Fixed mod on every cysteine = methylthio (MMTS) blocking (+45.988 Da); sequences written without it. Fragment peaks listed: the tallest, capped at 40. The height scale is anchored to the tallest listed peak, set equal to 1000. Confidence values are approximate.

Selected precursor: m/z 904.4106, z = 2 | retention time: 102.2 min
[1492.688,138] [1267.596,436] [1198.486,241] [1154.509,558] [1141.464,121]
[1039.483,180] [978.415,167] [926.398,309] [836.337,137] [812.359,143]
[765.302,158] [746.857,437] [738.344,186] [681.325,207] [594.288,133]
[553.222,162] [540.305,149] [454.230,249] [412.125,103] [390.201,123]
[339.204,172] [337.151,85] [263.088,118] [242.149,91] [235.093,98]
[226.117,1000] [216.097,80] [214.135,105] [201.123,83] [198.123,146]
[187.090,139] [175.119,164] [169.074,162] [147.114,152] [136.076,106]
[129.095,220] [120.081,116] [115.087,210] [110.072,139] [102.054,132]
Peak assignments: 147.114 (y1), 390.201 (y3), 594.288 (y5), 681.325 (y6), 812.359 (y7), 926.398 (y8), 1039.483 (y9), 1154.509 (y10), 1267.596 (y11), 1492.688 (y13), 746.857 (y13++), 738.344 (y13-NH3++), 102.054 (a1), 198.123 (int. PQ-CO), 226.117 (int. PQ), 242.149 (int. QI), 339.204 (int. PQI), 454.230 (int. PQID), 120.081 (imm(F))
Match: EGEPQIDINMSGFNEK
Certainty: near certain
Modifications: none
Chemical formula: C76H118N20O29S
Theoretical neutral mass: 1806.8094 Da
Precursor error: -1.5 ppm
Neutral mass: 1806.807 Da

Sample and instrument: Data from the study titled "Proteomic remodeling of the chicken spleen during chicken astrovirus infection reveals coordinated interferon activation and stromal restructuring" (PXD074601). Sample origin: Gallus gallus. Experimental condition: strain: specific-pathogen-free White Leghorn; material: spleen; time: 4 days post-infection. The proteins were cleaved with trypsin. MS used: Q Exactive.